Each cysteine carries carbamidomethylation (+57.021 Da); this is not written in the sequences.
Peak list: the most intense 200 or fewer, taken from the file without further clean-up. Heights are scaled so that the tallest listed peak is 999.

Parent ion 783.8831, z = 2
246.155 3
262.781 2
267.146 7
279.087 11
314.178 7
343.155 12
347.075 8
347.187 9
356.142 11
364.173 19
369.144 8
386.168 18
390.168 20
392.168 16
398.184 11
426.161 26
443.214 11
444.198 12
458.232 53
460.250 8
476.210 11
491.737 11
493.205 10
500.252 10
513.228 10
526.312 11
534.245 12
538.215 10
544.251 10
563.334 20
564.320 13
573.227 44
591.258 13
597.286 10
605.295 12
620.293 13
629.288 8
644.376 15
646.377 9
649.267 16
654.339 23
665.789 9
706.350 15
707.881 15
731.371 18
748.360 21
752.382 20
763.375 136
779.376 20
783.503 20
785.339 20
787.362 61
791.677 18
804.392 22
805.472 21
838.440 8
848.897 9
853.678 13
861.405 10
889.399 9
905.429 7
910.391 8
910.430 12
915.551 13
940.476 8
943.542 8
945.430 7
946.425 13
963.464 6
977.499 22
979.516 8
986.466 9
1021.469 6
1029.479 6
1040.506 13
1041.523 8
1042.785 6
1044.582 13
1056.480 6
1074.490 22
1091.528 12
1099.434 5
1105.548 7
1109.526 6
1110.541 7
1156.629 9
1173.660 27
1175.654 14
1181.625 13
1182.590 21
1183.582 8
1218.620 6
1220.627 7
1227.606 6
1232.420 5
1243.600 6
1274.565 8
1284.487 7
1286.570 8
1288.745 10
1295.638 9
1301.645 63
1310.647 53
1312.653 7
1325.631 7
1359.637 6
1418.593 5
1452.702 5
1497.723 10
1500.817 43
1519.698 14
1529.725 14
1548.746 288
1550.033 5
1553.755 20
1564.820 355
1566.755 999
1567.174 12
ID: QQEGFK[+86.0368]GTFPDAR, highly likely, 90%
Mass error: +2.7 ppm
Share of listed intensity explained: 45%
Protein match: Non-POU domain-containing octamer-binding protein (Nono, Q99K48)
Residues: 368-380
Neutral mass: 1565.752 Da
Fragment ions: 246.16 (y2); 458.23 (y4); 605.30 (y5); 706.35 (y6); 763.38 (y7); 977.50 (y8); 1310.65 (y11); 386.17 (b3); 804.39 (b6); 861.41 (b7); 1109.53 (b9); 369.14 (b3-NH3); 426.16 (b4-NH3); 573.23 (b5-NH3); 787.36 (b6-NH3); 945.43 (b8-NH3); 1091.53 (b9-H2O); 1566.76 (prec)

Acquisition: This sample is of Mus musculus origin. Conditions of this sample: material: kidney. For digestion, trypsin was used. Spectra were acquired on timsTOF Pro. Processing: isotope clusters collapsed and converted to charge 1; other peaks left as measured.